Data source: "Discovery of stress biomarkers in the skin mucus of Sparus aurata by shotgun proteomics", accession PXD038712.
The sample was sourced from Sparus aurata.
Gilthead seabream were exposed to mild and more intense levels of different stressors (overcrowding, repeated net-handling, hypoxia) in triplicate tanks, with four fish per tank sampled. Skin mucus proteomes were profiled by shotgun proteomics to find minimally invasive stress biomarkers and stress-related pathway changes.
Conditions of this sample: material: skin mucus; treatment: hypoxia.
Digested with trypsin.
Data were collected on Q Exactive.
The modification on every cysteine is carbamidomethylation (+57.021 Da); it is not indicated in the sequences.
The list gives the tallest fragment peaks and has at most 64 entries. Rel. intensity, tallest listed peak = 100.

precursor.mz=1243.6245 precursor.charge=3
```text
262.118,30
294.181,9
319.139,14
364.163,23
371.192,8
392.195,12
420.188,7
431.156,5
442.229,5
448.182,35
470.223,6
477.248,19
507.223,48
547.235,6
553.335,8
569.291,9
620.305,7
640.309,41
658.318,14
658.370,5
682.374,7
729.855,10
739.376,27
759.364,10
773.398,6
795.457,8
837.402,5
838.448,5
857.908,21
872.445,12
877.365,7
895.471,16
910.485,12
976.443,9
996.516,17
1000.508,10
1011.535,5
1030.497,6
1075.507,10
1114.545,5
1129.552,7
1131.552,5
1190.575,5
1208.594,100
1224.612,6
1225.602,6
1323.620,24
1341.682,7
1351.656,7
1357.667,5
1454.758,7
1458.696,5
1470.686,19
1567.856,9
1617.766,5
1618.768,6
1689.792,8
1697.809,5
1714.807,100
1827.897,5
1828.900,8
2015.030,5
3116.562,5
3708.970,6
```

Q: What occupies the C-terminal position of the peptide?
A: Residue: lysine (K).

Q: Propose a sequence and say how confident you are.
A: NFGEPLTLQELDTSSGVLLPFFDPDTGVVYLCGK
How sure: high

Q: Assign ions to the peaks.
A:
| m/z | ion |
|---|---|
| 364.163 | y3 |
| 477.248 | y4 |
| 640.309 | y5 |
| 739.376 | y6 |
| 838.448 | y7 |
| 895.471 | y8 |
| 996.516 | y9 |
| 1208.594 | y11 |
| 1323.620 | y12 |
| 1470.686 | y13 |
| 1617.766 | y14 |
| 1714.807 | y15 |
| 857.908 | y15++ |
| 1827.897 | y16 |
| 262.118 | b2 |
| 319.139 | b3 |
| 448.182 | b4 |
| 658.318 | b6 |
| 759.364 | b7 |
| 872.445 | b8 |
| 1000.508 | b9 |
| 1129.552 | b10 |
| 1357.667 | b12 |
| 1458.696 | b13 |
| 1689.792 | b16 |
| 2015.030 | b19 |
| 1190.575 | y11-H2O |
| 431.156 | b4-NH3 |
| 1224.612 | b11-H2O |
| 1225.602 | b11-NH3 |
| 420.188 | a4 |
| 371.192 | internal-LQE |
| 392.195 | internal-PFF |
| 470.223 | internal-PDTGV |
| 507.223 | internal-PFFD |
| 553.335 | internal-PLTLQ |
| 569.291 | internal-PDTGVV |
| 682.374 | internal-PLTLQE |
| 1618.768 | y14 isotope |
| 1828.900 | y16 isotope |